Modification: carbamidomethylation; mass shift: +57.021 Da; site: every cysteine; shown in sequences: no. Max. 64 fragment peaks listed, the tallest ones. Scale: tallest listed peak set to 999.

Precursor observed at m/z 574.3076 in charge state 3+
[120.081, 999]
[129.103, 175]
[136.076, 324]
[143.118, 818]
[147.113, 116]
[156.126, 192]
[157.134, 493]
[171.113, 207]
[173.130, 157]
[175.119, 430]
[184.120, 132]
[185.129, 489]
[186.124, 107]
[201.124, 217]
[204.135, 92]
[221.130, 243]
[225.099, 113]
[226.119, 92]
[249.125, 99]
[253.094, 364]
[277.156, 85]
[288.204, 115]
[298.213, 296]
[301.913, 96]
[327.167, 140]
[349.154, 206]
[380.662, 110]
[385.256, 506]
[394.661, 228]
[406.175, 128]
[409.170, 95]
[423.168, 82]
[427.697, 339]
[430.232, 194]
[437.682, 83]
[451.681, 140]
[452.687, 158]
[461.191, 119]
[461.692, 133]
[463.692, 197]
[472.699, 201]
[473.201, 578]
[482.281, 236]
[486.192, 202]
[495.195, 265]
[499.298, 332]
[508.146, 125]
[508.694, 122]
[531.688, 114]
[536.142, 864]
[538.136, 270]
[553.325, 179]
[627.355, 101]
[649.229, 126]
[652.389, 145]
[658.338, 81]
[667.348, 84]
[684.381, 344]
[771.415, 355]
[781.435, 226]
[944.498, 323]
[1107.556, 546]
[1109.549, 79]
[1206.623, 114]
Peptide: AVGSVTVYYEVAGHLR
Estimated probability: 99%
Alternative assignments: n/a
Modifications: none | Molecular formula: C78H121N21O23 | Mass error: +3.8 ppm | Intensity explained: 24% | Bond coverage: 10 of 15 | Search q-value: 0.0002 | From protein: Nuclear pore membrane glycoprotein 210 (NUP210, Q8TEM1) | Precursor neutral mass: 1719.901 Da
Explained peaks:
y1: 175.119
y2: 288.204
y4: 482.281
y5: 553.325
y6: 652.389
y7: 781.435
y8: 944.498
y9: 1107.556
y10: 1206.623
b2: 171.113
a2: 143.118
Y immonium: 136.076

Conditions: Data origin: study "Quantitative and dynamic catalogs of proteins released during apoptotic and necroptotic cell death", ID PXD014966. Sample from Homo sapiens. Recorded for this sample: time: 7 h; method: label-free. The proteins underwent trypsin digestion. How were the ions fragmented? By HCD.